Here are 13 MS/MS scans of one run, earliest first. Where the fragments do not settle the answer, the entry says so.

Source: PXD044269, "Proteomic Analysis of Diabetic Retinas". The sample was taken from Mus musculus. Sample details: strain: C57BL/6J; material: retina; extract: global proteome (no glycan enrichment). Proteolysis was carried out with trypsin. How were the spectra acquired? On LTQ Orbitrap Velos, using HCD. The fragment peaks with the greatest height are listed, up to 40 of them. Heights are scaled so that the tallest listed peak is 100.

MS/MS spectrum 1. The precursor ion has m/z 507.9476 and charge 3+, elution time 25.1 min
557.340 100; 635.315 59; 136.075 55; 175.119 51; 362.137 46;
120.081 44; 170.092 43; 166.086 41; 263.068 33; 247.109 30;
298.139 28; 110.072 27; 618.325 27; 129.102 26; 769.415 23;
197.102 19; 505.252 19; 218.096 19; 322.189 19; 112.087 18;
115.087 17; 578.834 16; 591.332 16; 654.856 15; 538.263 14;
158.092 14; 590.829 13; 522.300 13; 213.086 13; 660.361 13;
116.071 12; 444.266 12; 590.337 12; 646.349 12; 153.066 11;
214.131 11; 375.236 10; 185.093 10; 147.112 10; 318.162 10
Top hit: GRQYLLRPGE(me)YR (prob. 0.85)
Fragment ions: 175.119: y1, 538.263: y4, 635.315: y5, 318.162: y5 2+, 590.829: y9 2+, 654.856: y10 2+, 214.131: b2, 505.252: b4, 444.266: b7 2+, 158.092: y1-NH3, 646.349: y10-NH3 2+, 197.102: b2-NH3, 298.139: int. PGE(me), 112.087: imm R-NH3, 136.075: imm Y, 591.332: y9 2+ iso1

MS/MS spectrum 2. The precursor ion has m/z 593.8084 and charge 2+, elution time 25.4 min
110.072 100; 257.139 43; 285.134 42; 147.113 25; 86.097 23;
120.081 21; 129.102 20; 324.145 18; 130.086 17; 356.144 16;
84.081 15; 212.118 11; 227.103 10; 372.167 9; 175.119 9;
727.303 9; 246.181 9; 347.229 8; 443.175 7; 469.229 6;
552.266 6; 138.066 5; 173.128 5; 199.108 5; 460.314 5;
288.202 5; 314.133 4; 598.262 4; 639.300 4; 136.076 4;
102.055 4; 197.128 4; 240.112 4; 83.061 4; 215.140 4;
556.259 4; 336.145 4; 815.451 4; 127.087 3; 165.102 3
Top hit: unassigned

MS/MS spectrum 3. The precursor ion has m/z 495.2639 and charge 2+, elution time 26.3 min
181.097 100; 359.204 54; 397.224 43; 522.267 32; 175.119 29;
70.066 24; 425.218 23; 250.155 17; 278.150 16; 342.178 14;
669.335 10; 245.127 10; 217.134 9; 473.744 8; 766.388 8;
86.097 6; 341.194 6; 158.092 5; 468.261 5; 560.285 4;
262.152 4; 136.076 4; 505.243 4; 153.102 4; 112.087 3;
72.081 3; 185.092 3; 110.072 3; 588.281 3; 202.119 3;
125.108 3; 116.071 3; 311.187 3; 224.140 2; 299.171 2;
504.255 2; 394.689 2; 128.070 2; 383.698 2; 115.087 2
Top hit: no peptide assigned

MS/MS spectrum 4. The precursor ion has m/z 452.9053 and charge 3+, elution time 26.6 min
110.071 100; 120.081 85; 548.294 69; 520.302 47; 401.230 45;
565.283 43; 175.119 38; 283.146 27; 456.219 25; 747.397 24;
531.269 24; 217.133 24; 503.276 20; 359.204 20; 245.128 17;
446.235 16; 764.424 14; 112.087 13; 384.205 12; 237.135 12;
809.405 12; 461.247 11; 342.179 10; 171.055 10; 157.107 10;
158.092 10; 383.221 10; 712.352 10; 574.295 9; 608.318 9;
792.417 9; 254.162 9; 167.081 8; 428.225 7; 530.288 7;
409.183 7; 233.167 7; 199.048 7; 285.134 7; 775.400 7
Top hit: RPFFPFHS(-h2o)PSR (prob. 0.70)
Fragment ions: 175.119: y1, 359.204: y3, 428.225: y4, 565.283: y5, 283.146: y5 2+, 712.352: y6, 809.405: y7, 254.162: b2, 401.230: b3, 548.294: b4, 792.417: b6, 157.107: y1-H2O, 158.092: y1-NH3, 245.128: y2-NH3, 342.179: y3-NH3, 237.135: b2-NH3, 383.221: b3-H2O, 384.205: b3-NH3, 530.288: b4-H2O, 531.269: b4-NH3, 775.400: b6-NH3, 520.302: a4, 764.424: a6, 167.081: int. S(-h2o)P, 285.134: int. FH, 110.071: imm H, 112.087: imm R-NH3, 120.081: imm F

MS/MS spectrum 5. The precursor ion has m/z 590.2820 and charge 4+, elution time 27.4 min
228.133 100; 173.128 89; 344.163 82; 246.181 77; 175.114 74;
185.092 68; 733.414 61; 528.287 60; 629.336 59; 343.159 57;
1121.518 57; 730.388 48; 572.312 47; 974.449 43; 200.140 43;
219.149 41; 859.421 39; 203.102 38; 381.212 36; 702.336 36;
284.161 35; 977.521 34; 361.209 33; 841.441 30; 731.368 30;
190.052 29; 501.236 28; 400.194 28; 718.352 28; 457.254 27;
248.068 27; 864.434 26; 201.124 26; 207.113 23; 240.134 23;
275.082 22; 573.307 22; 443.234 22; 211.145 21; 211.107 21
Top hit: TTVFSC(cam)NLGEKFDETTAD(-h2o)GRK (prob. 0.40)
Fragment ions: 457.254: y4, 528.287: y5, 629.336: y6, 730.388: y7, 859.421: y8, 974.449: y9, 1121.518: y10, 718.352: y13 2+, 203.102: b2, 185.092: b2-H2O, 284.161: b3-H2O

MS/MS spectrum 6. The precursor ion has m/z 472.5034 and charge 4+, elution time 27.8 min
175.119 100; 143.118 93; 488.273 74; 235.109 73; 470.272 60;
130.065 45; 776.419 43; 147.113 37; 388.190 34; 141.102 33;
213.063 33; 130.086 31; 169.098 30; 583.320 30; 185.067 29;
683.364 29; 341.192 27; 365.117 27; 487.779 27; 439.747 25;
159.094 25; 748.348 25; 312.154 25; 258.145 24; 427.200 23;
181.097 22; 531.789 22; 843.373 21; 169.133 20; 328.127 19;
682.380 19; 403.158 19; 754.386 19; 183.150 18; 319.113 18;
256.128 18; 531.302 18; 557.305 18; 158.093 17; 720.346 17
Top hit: KPVDWGAASPAIQ(deam)SFRR (prob. 0.80)
Fragment ions: 175.119: y1, 439.747: y7 2+, 488.273: y8 2+, 531.789: y9 2+, 754.386: b7, 158.093: y1-NH3, 256.128: int. ASP, 312.154: int. PVD, 159.094: imm W

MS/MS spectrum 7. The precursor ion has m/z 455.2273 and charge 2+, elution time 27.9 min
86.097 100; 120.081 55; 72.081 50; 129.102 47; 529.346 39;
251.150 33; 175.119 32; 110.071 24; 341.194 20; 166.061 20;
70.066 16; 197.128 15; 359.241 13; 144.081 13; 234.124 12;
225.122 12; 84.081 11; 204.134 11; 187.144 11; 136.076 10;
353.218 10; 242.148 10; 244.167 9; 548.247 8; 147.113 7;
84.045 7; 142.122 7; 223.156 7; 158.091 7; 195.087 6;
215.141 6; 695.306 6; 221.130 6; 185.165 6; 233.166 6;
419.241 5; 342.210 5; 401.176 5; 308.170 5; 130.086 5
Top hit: ITFFED(-h2o)R (prob. 0.40) or ITFFE(-h2o)DR (prob. 0.25)
The peaks do not settle the modification site.
Fragment ions (top candidate): 175.119: y1, 401.176: y3, 548.247: y4, 695.306: y5, 215.141: b2, 158.091: y1-NH3, 197.128: b2-H2O, 187.144: a2, 84.045: imm E-H2O, 86.097: imm L/I, 120.081: imm F

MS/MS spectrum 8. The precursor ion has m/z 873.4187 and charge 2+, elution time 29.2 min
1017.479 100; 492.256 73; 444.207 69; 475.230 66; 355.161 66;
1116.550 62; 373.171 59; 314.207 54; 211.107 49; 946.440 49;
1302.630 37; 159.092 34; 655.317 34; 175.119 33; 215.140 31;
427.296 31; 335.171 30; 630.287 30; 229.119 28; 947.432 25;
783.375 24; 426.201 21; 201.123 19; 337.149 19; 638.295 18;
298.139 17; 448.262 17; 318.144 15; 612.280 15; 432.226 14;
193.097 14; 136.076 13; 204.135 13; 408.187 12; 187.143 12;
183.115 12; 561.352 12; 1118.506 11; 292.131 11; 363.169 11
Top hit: (ac)-VSSGAWVAYQYPGYR (prob. 0.90)
Fragment ions: 175.119: y1, 492.256: y4, 655.317: y5, 783.375: y6, 946.440: y7, 1017.479: y8, 1116.550: y9, 1302.630: y10, 229.119: b2, 373.171: b4, 444.207: b5, 630.287: b6, 475.230: y4-NH3, 638.295: y5-NH3, 211.107: b2-H2O, 298.139: b3-H2O, 355.161: b4-H2O, 426.201: b5-H2O, 612.280: b6-H2O, 201.123: a2, 292.131: int. YQ, 318.144: int. YPG, 363.169: int. AYQ, 136.076: imm Y, 159.092: imm W

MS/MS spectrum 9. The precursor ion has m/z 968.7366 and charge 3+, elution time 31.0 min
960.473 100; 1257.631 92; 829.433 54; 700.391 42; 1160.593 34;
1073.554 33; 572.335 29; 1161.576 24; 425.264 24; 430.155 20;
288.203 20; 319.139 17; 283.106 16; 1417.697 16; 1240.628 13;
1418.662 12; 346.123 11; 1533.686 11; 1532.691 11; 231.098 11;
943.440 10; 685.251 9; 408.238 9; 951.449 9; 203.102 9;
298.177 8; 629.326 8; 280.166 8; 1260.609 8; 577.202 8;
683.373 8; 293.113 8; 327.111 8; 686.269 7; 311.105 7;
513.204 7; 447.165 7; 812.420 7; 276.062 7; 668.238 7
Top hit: GDFN(-nh3)GQM(ox)YETTEDC(cam)PSIMEQFHLR (prob. 0.20) or GDFNGQ(-nh3)M(ox)YETTEDC(cam)PSIMEQFHLR (prob. 0.15)
The peaks do not settle the modification site.
Fragment ions (top candidate): 288.203: y2, 425.264: y3, 572.335: y4, 700.391: y5, 829.433: y6, 960.473: y7, 1073.554: y8, 1160.593: y9, 1257.631: y10, 629.326: y10 2+, 1417.697: y11, 1532.691: y12, 408.238: y3-NH3, 683.373: y5-NH3, 812.420: y6-NH3, 943.440: y7-NH3, 1240.628: y10-NH3, 203.102: int. TT, 231.098: int. ET, 280.166: int. PSI-H2O, 283.106: int. N(-nh3)GQ, 293.113: int. YE, 298.177: int. PSI, 311.105: int. M(ox)Y, 346.123: int. TED, 1533.686: y12 iso1

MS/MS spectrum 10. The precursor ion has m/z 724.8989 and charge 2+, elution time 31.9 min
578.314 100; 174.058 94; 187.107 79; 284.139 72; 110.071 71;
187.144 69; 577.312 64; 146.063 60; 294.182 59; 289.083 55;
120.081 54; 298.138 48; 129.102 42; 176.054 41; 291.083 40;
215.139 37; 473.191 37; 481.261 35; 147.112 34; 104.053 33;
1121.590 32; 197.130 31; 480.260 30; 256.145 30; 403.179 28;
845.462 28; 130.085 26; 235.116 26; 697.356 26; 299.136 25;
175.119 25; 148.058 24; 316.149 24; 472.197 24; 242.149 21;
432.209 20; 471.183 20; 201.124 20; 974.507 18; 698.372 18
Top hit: ITIFEKE(-h2o)NFIGR (prob. 0.35)
Fragment ions: 175.119: y1, 845.462: y7, 974.507: y8, 215.139: b2, 197.130: b2-H2O, 187.144: a2, 120.081: imm F

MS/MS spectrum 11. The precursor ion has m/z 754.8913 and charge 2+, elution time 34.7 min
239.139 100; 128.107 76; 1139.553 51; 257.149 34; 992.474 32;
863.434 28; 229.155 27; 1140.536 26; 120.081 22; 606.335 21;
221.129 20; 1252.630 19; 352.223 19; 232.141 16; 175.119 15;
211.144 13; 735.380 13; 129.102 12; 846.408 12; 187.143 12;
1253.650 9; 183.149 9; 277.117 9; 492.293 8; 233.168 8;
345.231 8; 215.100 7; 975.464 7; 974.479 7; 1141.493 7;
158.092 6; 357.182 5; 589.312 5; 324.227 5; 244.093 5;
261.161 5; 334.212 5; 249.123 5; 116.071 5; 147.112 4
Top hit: (ac)-LTIFEQENFLGR (prob. 0.85)
Fragment ions: 175.119: y1, 232.141: y2, 492.293: y4, 606.335: y5, 735.380: y6, 863.434: y7, 992.474: y8, 1139.553: y9, 1252.630: y10, 257.149: b2, 158.092: y1-NH3, 589.312: y5-NH3, 846.408: y7-NH3, 974.479: y8-H2O, 975.464: y8-NH3, 239.139: b2-H2O, 352.223: b3-H2O, 128.107: a1, 229.155: a2, 244.093: int. EN, 249.123: int. FE-CO, 261.161: int. IF, 277.117: int. FE, 120.081: imm F

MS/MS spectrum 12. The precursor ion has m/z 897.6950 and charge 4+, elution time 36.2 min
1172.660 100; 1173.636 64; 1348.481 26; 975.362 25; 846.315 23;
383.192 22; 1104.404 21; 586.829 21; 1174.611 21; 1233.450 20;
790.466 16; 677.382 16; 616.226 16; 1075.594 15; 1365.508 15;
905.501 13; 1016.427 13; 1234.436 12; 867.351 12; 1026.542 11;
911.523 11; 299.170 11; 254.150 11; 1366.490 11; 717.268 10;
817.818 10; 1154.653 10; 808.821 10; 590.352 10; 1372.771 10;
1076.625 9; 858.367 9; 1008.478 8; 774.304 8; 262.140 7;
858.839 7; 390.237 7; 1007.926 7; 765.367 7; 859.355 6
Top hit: M(ox)IEED(-h2o)TEEEEDKASVLGQLASLPGLDLSSLKDK (prob. 0.35) or M(ox)IE(-h2o)EDTEEEEDKASVLGQLASLPGLDLSSLKDK (prob. 0.20) or M(ox)IEE(-h2o)DTEEEEDKASVLGQLASLPGLDLSSLKDK (prob. 0.20)
The peaks do not settle the modification site.
Fragment ions (top candidate): 262.140: y2, 390.237: y3, 590.352: y5, 677.382: y6, 790.466: y7, 905.501: y8, 1075.594: y10, 1172.660: y11, 586.829: y11 2+, 1372.771: y13, 616.226: b5, 717.268: b6, 846.315: b7, 975.362: b8, 1104.404: b9, 1233.450: b10, 1348.481: b11, 774.304: b13 2+, 817.818: b14 2+, 867.351: b15 2+, 1016.427: b18 2+, 1154.653: y11-H2O, 808.821: b14-H2O 2+, 858.367: b15-H2O 2+, 858.839: b15-NH3 2+, 1007.926: b18-NH3 2+, 299.170: int. LGQ, 383.192: int. PGLD

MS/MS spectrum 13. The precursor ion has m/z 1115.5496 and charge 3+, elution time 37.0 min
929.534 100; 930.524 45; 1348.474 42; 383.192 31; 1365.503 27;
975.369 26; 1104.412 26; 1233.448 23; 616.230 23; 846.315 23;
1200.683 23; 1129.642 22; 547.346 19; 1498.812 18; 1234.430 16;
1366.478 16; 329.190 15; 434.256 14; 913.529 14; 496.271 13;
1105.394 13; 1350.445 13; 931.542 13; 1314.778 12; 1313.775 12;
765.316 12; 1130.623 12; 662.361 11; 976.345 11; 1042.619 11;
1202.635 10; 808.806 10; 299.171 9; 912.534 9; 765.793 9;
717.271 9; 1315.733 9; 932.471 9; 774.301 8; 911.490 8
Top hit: M(ox)IEED(-h2o)TEEEEDKASVLGQLASLPGLDLSSLK (prob. 0.35) or M(ox)IE(-h2o)EDTEEEEDKASVLGQLASLPGLDLSSLK (prob. 0.20) or M(ox)IEE(-h2o)DTEEEEDKASVLGQLASLPGLDLSSLK (prob. 0.20)
The peaks do not settle the modification site.
Fragment ions (top candidate): 434.256: y4, 547.346: y5, 662.361: y6, 929.534: y9, 1042.619: y10, 1129.642: y11, 1200.683: y12, 1313.775: y13, 616.230: b5, 717.271: b6, 846.315: b7, 975.369: b8, 1104.412: b9, 1233.448: b10, 1348.474: b11, 774.301: b13 2+, 765.793: b13-NH3 2+, 808.806: b14-H2O 2+, 299.171: int. LGQ, 383.192: int. PGLD, 1314.778: y13 iso1